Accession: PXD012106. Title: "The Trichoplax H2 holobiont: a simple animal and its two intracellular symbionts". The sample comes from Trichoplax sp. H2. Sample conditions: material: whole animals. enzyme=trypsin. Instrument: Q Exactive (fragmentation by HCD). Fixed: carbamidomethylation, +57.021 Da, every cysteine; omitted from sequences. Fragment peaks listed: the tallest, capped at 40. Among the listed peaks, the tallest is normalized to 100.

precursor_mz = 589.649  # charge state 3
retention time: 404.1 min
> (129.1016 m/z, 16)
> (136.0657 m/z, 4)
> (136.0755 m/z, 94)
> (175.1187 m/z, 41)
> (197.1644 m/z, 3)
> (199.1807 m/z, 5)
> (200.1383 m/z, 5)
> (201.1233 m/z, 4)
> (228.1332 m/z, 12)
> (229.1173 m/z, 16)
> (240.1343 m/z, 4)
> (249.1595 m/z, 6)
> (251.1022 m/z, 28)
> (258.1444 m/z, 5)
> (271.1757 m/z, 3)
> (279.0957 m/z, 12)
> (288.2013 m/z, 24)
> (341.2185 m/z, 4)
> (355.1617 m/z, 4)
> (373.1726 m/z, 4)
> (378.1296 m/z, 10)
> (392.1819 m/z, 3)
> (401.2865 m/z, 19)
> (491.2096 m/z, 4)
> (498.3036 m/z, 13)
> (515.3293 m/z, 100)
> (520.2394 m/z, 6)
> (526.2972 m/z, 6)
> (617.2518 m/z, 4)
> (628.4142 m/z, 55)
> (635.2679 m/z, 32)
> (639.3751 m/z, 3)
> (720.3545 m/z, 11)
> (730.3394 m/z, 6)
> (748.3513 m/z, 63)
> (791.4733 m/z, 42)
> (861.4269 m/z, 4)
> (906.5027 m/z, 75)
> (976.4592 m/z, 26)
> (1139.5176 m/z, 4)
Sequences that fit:
- KEDFDLIDYLNLLR | 99%
Theoretical neutral mass: 1765.9251 Da
Explained intensity: 94%
Bond coverage: 12 of 13
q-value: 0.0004
Residues the ladder does not order: K1-E2
Fragment matches:
ion	m/z
y4	515.33
imm. Y	136.08
y7	906.50
b6	748.35
y5	628.41
y6	791.47
y1	175.12
b5	635.27
internal DY-CO	251.10
b8	976.46
y2	288.20
y3	401.29
internal DL	229.12
y4-NH3	498.30
internal DY	279.10
internal LN	228.13
a6	720.35
internal DFD	378.13
b6-H2O	730.34
b4	520.24
internal LN-CO	200.14
b2	258.14
internal DL-CO	201.12
internal LNL	341.22
b5-H2O	617.25
b9	1139.52
b3-H2O	355.16
b7	861.43
b2-H2O	240.13
b3	373.17
internal DFDL	491.21
internal IDY	392.18
y2-NH3	271.18